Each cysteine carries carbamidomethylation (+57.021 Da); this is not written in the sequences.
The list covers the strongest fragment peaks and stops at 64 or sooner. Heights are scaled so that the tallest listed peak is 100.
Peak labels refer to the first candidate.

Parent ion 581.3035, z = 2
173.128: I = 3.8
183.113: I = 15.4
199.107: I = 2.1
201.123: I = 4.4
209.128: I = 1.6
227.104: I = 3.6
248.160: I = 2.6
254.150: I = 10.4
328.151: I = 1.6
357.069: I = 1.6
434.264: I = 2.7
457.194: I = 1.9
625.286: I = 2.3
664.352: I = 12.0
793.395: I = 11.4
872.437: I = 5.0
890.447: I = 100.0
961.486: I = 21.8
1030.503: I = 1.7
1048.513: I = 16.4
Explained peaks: 248.160 y2 +TK | 434.264 y4 +SV | 664.352 y6 +TE | 793.395 y7 +E | 890.447 y8 +P | 961.486 y9 +A | 1048.513 y10 +S | 201.123 b2 +LS | 872.437 y8-H2O | 1030.503 y10-H2O | 183.113 b2-H2O | 254.150 b3-H2O | 173.128 a2 | 199.107 internal-PE-CO | 227.104 internal-PE | 328.151 internal-PET | 457.194 internal-PETE
Peptide call: LSAPETESVTK [99%]
Modified residues: none
Elemental formula: C49H84N12O20
Calculated monoisotopic mass: 1160.5925 Da
Matched intensity: 98%
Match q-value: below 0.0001
Species: Trichoplusia ni
Residues the ladder does not order: T6-E7, S8-V9, T10-K11

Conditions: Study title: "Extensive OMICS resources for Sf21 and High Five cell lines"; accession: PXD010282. Species listed for the study: Spodoptera frugiperda and Trichoplusia ni. The sample: strain: High Five; material: cells; extract: tryptic peptides, high pH reversed-phase prefractionated; method: MaxQuant Andromeda peak list, HCD FTMS. Proteins were subjected to digestion with trypsin. The software merged each recognised isotope cluster into one peak at charge 1.